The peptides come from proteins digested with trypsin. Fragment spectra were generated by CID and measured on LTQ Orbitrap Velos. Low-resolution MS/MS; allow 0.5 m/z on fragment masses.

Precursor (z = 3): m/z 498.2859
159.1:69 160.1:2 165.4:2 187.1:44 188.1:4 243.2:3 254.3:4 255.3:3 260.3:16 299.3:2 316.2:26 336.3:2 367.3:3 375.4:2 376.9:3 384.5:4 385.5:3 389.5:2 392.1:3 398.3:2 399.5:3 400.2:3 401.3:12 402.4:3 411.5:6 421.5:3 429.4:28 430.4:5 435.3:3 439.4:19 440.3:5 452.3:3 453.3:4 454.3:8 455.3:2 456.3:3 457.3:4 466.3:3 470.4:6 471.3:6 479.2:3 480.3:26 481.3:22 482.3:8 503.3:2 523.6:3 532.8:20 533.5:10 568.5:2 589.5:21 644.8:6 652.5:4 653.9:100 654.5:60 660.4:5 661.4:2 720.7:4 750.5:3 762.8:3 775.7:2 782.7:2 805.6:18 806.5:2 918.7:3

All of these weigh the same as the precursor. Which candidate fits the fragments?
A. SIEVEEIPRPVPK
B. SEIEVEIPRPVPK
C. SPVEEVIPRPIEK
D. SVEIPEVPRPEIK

Answer: D, SVEIPEVPRPEIK. Matched b and y fragment ions: 4 for A, 2 for B, 3 for C and 9 for D.

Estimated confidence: 98%
Peak annotations: 653.9 = y11++, 159.1 = a2, 187.1 = b2, 429.4 = b4, 316.2 = b3, 589.5 = y10++, 532.8 = y9++, 260.3 = y2, 401.3 = a4, 430.4 = b4 isotope